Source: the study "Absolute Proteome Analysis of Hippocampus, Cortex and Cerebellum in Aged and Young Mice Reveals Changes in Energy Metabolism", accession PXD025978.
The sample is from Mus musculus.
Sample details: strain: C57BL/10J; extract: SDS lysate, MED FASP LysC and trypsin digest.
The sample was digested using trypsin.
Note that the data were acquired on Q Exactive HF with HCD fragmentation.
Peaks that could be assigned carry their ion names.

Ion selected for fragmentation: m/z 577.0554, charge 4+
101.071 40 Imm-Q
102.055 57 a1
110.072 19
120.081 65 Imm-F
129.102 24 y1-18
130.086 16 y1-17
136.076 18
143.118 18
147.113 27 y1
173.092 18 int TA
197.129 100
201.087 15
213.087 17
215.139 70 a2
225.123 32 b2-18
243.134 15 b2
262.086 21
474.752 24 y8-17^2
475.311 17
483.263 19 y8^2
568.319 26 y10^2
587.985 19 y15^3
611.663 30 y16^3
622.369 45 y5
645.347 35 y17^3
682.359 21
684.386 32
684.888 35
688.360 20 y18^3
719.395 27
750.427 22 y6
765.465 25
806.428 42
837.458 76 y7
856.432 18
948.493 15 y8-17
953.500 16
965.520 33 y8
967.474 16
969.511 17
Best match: ELETAQDRNLGIQSQFTRAK
Confidence: almost certain, 99%
Chemical formula: C97H161N31O34
Theoretical neutral mass: 2304.1822 Da
Intensity explained: 61%
Backbone bonds with an ion: 10 of 19
Order not fixed by the main ion series: E1-L2, Q6-L10, G11-I12, F16-A19